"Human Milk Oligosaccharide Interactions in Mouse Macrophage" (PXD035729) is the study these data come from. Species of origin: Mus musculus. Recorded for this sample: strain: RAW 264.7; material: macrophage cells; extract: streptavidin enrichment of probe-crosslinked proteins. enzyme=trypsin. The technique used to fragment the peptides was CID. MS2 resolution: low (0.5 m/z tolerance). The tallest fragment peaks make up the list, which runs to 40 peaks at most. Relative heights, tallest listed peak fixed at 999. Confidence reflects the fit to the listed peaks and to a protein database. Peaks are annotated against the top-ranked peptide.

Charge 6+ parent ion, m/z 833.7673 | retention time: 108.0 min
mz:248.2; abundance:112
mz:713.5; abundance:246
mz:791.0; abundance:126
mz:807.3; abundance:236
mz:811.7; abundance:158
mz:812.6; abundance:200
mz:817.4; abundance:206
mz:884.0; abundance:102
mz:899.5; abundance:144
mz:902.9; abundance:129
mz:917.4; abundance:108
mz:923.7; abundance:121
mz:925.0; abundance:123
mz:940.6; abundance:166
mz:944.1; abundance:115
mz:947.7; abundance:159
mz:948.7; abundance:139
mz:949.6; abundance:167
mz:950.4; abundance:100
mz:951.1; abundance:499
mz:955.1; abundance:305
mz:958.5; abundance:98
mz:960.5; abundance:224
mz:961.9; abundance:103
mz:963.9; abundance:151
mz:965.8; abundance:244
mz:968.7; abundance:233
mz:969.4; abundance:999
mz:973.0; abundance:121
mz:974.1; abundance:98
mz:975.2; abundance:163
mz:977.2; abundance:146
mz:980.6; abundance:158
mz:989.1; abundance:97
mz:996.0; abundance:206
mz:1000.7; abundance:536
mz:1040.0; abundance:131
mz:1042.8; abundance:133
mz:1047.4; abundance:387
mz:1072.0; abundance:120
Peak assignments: none made
Top candidate: unassigned